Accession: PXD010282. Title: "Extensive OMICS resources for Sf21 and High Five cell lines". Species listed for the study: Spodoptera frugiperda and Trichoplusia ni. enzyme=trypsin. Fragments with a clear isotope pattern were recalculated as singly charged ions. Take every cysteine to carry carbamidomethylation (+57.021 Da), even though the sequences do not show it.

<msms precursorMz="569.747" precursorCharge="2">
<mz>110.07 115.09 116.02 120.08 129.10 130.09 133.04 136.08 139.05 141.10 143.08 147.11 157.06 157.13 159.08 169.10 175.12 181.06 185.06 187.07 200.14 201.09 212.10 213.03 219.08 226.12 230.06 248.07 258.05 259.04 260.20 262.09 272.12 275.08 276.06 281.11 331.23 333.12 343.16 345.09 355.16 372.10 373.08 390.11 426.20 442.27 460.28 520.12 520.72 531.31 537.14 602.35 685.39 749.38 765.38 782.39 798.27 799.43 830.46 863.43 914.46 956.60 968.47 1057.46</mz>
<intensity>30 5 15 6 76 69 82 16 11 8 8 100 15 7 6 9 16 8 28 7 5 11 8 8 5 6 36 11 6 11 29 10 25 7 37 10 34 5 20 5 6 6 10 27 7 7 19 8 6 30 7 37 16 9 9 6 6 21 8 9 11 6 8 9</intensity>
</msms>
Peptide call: CDNM(ox)AAEAIK
Estimated confidence: confident, 99%
Not ruled out: -
Modifications: oxidation on M4
Elemental formula: C44H75N13O18S2
Calculated mass: 1137.4794 Da
Share of listed intensity explained: 68%
Neutral mass: 1137.479 Da
Residues the ladder does not order: C1-D2
What each peak is: int. AA-CO at 115.09; y(1)-H2O at 129.10; y(1)-NH3 at 130.09; a(1) at 133.04; int. AA at 143.08; y(1) at 147.11; int. AE at 201.09; int. M(ox)A at 219.08; a(2) at 248.07; b(2)-H2O at 258.05; y(2) at 260.20; int. NM(ox) at 262.09; int. AAE at 272.12; b(2) at 276.06; y(3) at 331.23; int. NM(ox)A at 333.12; int. AAEA at 343.16; b(3)-H2O at 372.10; b(3)-NH3 at 373.08; b(3) at 390.11; y(4)-H2O at 442.27; y(4) at 460.28; b(4)-NH3 at 520.12; y(5) at 531.31; b(4) at 537.14; y(6) at 602.35; y(7)-CH4SO at 685.39; y(7) at 749.38; y(8)-CH4SO at 799.43; y(8) at 863.43; y(9)-CH4SO at 914.46